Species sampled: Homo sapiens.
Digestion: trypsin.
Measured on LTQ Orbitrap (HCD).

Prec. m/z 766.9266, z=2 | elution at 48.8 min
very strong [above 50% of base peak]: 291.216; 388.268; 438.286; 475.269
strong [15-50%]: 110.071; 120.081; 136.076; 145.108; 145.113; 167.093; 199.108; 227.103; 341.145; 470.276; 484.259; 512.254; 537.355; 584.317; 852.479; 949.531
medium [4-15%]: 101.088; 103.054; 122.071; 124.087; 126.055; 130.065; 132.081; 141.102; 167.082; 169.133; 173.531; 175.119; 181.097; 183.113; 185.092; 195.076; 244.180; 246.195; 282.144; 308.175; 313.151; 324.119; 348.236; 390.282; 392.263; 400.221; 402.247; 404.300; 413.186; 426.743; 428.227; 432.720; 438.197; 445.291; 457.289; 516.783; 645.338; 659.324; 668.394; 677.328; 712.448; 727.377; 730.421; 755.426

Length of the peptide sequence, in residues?
It has 11 residues.

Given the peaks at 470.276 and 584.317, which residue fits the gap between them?
The gap equals 114.041 and corresponds to asparagine (N), which has a residue mass of 114.043.

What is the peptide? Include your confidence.
1. [+144.1021]-VPENPPSMVFK[+144.1021] (confidence 99%)

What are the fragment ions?
y2 at 438.286 | y1 at 291.216 | y7(2+) at 475.269 | int(PE) at 227.103 | y3 at 537.355 | int(PEN) at 341.145 | y7 at 949.531 | cleaved tag at 145.108 | int(PE-CO) at 199.108 | b3 at 470.276 | y6 at 852.479 | Imm-F at 120.081 | b4 at 584.317 | int(PPSMV) at 512.254 | y4 at 668.394 | y5 at 755.426 | int(PENP) at 438.197 | y10(2+) at 645.338 | int(PS-H2O) at 167.082 | b1 at 244.180 | int(PPS) at 282.144 | int(PPSM) at 413.186 | y6(2+) at 426.743 | int(PPSMVF) at 659.324 | int(PS) at 185.092

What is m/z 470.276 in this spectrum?
m/z 470.276 is due to b3, that is, the first 3 residues (VPE), charge 1+.

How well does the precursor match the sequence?
+4.8 ppm, based on a calculated m/z of 766.9229.